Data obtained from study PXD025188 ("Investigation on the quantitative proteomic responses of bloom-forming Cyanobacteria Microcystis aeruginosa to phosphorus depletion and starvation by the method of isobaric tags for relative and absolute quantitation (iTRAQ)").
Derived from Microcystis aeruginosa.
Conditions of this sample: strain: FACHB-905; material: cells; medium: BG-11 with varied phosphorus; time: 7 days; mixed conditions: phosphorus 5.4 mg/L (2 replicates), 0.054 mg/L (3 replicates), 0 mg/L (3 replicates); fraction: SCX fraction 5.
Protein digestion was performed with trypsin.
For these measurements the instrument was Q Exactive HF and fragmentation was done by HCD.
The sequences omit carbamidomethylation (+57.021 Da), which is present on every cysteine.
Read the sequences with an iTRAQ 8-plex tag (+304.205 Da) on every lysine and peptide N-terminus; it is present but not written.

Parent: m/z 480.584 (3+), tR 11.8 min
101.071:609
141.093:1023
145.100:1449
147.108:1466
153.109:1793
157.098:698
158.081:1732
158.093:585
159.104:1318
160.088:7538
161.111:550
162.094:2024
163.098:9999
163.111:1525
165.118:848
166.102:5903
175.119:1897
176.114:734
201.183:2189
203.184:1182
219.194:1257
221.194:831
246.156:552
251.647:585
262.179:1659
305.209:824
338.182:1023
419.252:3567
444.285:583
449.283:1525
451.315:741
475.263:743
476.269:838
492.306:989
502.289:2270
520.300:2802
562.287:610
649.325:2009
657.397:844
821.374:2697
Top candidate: NTVGDSSTQAR - 99%
Molecular formula: C50[13C]7H98N19[15N]O23 | Bonds covered: 8 of 10 | Protein match: Elongation factor EF-G (fus, B0JHL1) | Protein positions: 46-56 | Organism: Microcystis aeruginosa
Fragment matches:
  419.252 b1
  520.300 b2
  821.374 y8
  502.289 b2-H2O
  649.325 y6
  175.119 y1
  492.306 a2
  475.263 y4
  562.287 y5
  101.071 immonium Q
  158.093 y1-NH3
  246.156 y2